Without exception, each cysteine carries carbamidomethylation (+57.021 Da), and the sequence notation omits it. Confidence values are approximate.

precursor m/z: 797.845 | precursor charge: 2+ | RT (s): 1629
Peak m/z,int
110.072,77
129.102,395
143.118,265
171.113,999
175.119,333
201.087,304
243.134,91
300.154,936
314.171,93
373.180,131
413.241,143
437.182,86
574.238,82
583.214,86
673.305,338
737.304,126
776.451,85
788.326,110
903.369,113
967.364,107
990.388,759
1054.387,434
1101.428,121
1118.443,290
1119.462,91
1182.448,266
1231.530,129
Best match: VAELQSDDYHM[Oxidation]DR, confident, 99%
Modified residues: oxidation on M11
Chemical formula: C65H99N19O26S
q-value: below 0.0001
Measured neutral mass: 1593.675 Da
Identified fragments: immonium H = 110.07; a_2 = 143.12; b_2 = 171.11; y_1 = 175.12; int(AE) = 201.09; int(EL) = 243.13; b_3 = 300.15; int(AEL) = 314.17; y_3-64 = 373.18; b_4 = 413.24; y_3 = 437.18; y_4 = 574.24; y_9-17^2 = 583.21; y_5-64 = 673.31; y_5 = 737.30; y_7 = 967.36; y_8-64 = 990.39; y_8 = 1054.39; y_9-64 = 1118.44; y_9 = 1182.45; y_10-64 = 1231.53

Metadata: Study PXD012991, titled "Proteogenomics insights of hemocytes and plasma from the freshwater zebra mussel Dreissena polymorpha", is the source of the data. Derived from Dreissena polymorpha. The digest was prepared with trypsin. Measurements were performed with Q Exactive as the instrument.